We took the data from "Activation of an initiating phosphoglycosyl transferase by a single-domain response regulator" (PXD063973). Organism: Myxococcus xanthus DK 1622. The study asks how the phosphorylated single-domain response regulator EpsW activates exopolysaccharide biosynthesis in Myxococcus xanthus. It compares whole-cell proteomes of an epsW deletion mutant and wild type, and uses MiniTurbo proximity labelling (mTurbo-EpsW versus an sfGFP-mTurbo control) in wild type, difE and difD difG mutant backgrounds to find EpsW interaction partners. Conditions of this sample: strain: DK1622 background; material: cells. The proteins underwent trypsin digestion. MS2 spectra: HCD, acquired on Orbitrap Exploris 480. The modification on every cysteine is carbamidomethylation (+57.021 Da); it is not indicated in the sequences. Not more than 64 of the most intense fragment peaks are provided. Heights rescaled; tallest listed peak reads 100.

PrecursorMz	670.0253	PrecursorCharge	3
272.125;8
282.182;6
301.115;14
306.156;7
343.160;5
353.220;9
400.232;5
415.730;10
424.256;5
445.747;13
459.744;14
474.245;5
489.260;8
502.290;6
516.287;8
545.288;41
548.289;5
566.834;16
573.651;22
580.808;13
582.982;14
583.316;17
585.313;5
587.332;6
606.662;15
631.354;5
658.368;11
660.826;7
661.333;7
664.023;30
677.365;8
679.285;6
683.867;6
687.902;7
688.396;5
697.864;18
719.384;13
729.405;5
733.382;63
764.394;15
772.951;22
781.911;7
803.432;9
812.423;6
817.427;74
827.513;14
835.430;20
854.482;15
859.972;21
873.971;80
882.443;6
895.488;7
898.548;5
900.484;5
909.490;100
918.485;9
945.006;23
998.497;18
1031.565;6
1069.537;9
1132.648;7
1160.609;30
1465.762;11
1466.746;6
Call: RARYTAELFPELDAISR 90%
Mods: none | Chemical formula: C89H142N26O27 | Precursor error: +0.1 ppm | Explained intensity: 23% | Protein's organism: Myxococcus xanthus | Precursor neutral mass: 2007.054 Da | Residues whose order the peaks leave open: R1-A6, E7-F9, E11-D13, S16-R17
Matched peaks:
mz,ion
873.971,b15++
817.427,b14++
664.023,precursor-H2O+++
719.384,b6
803.432,y7
781.911,b13++
882.443,y15-NH3++
900.484,y8
Likely also present: GDVAYASPEYLR, 2+, precursor 670.83. Ions: b3 272.125, y5 677.365, y6 764.394, y8 998.497, y9 1069.537